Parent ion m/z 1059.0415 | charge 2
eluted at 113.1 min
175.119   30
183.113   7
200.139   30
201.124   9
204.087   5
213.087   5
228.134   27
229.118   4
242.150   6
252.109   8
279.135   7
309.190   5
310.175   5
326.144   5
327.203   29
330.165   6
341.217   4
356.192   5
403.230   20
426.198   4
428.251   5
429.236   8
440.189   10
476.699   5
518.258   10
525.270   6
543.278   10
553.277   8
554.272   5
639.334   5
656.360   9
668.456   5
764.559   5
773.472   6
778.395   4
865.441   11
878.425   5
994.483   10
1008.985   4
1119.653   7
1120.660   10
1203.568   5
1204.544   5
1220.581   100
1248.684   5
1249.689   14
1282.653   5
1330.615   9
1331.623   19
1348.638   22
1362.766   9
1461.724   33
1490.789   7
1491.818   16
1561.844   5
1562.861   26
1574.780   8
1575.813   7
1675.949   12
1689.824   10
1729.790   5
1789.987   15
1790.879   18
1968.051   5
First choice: NLVTDILQPEESFIDLDR (confidence 0.99)
Modifications: none; Elemental formula: C93H149N23O33; Theoretical neutral mass: 2116.0688 Da; Explained intensity: 62%; Bonds covered: 12 of 17; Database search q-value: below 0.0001; Observed mass: 2116.068 Da; Residues whose order the peaks leave open: N1-L2, P9-E10, S12-I14, L16-D17
Peaks accounted for: y1 +R (175.12), y3 +LD (403.23), y4 +D (518.26), y7 +SFI (865.44), y8 +E (994.48), y10 +PE (1220.58), y11 +Q (1348.64), y12 +L (1461.72), y14 +DI (1689.82), y15 +T (1790.88), b2 +NL (228.13), b3 +V (327.20), b4 +T (428.25), b5 +D (543.28), b6 +I (656.36), y11-NH3 (1331.62), b3-H2O (309.19), b3-NH3 (310.18), b5-H2O (525.27), b6-NH3 (639.33), a2 (200.14), VT-H2O internal (183.11), VT internal (201.12), DI internal (229.12), LQ internal (242.15), TDI internal (330.17), LVTD internal (429.24)

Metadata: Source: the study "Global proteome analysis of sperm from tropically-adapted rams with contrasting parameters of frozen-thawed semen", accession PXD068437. The origin of the sample is Ovis aries. Washed sperm lysed in urea buffer, acetone-precipitated, reduced with DTT, alkylated with iodoacetamide, trypsin digested, C18 desalted; nano-UHPLC C18 with 170 min gradient, Q Exactive Plus, positive-mode DDA top-20 HCD, technical duplicates. Recorded for this sample: strain: hair sheep. Protease: trypsin. Acquisition instrument: Q Exactive Plus.